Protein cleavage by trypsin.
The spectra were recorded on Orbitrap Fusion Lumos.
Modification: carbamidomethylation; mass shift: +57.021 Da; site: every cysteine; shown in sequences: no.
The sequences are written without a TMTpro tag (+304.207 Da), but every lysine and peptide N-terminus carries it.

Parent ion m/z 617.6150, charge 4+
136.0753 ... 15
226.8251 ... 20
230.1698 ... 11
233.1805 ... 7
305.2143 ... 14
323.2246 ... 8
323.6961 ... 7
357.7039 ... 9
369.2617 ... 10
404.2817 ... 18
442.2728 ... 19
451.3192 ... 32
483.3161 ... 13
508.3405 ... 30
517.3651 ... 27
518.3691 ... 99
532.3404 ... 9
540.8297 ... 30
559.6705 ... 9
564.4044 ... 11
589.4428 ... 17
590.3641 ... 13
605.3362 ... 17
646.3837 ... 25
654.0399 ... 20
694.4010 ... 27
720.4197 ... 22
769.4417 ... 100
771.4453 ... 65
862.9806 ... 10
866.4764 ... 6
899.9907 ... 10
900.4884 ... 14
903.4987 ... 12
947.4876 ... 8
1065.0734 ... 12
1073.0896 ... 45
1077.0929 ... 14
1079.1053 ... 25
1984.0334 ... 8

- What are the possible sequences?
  {"KLDDVLNNRAPDGK": "99%"}

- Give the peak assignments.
    305.2143 cleaved tag
  369.2617 b1 2+
  451.3192 y1
  483.3161 b3 2+
  508.3405 y2
  540.8297 b4 2+
  559.6705 b9 3+
  590.3641 b5 2+
  654.0399 b12 3+
  694.4010 y10 2+
  720.4197 y4

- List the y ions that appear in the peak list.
  y1, y2, y4 and y10.

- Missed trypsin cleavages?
  The peptide has 2, after K1 and R9.